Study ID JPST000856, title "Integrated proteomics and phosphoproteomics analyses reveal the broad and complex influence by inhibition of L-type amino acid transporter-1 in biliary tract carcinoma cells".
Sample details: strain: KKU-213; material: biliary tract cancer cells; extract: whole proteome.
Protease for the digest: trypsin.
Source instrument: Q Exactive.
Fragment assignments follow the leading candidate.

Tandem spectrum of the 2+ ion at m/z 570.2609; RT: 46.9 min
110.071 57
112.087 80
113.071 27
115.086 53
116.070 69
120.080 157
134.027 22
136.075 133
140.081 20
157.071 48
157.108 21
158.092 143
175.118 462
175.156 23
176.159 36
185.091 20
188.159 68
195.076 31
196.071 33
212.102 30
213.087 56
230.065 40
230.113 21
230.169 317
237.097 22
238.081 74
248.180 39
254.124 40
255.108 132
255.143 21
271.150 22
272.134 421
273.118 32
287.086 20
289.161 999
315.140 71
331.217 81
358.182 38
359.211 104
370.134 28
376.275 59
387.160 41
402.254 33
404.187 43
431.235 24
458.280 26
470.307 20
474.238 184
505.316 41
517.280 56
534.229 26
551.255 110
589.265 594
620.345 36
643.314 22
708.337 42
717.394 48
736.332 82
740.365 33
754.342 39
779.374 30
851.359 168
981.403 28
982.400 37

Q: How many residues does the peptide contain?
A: A total of 7 residues.

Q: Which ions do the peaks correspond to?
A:
112.087 immonium R-NH3
120.080 immonium F
157.108 y1-H2O+
158.092 y1-NH3+
175.118 y1+
230.169 whole tag
271.150 y2-H2O+
272.134 y2-NH3+
289.161 y2+
331.217 a1+
359.211 b1+
387.160 y3-NH3+
404.187 y3+
474.238 b2+
534.229 y4-NH3+
551.255 y4+
589.265 b3+
708.337 a4+
736.332 b4+
851.359 b5+

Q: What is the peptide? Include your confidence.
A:
  [TMT6plex]-EDDFN[Deamidated]NR [very strong, 99%]

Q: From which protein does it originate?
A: Mitochondrial disaggregase (CLPB, Q9H078), residues 251 to 257.

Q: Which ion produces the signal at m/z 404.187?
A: m/z 404.187: y3+, the last 3 residues (NNR), charge 1+.

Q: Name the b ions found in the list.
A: b1, b2, b3, b4 and b5.